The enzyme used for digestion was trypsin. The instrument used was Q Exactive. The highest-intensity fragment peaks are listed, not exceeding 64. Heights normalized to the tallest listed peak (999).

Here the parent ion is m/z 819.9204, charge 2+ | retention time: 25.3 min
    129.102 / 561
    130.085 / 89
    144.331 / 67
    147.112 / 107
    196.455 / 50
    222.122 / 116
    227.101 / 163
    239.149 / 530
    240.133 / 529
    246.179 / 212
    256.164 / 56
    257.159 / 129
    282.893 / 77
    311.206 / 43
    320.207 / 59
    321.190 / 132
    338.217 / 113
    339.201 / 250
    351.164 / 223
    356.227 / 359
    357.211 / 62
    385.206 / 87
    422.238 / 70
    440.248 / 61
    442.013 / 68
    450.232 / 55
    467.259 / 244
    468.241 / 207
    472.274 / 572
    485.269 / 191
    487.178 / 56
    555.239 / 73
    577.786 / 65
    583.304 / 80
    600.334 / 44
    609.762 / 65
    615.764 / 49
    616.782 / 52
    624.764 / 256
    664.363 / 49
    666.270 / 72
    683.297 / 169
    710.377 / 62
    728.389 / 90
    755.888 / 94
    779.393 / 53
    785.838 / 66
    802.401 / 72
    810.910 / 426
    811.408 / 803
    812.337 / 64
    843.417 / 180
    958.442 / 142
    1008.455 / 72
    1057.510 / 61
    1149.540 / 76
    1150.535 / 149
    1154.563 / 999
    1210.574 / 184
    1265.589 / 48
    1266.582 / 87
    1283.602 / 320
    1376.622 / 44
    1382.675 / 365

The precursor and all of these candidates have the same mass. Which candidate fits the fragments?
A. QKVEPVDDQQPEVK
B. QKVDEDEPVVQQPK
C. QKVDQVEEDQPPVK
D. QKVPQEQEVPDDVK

Choice A (QKVEPVDDQQPEVK).

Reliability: near certain, 99%
Fragment annotation: y10 1154.563 | precursor-17^2+ 811.408 | y4 472.274 | y1-18 129.102 | b2-18 239.149 | b2-17 240.133 | precursor-18^2+ 810.910 | y12 1382.675 | b3 356.227 | y11 1283.602 | b3-17 339.201 | b4-18 467.259 | y2 246.179 | b4-17 468.241 | b4 485.269 | y7 843.417 | int(PVDDQQ) 683.297 | int(EP) 227.101 | b10-17 1150.535 | y8 958.442 | b2 257.159 | b3-18 338.217 | y1 147.112 | y13^2+ 755.888 | y6 728.389 | y1-17 130.085 | y11-17 1266.582 | y5-17 583.304 | b10-18 1149.540 | int(PVDDQ) 555.239 | y10^2+ 577.786 | y6-18 710.377 | y3-18 357.211 | y9 1057.510 | int(DDQQ) 487.178 | b7-17 779.393 | b6-17 664.363 | y11-18 1265.589 | b12-17 1376.622 | y5 600.334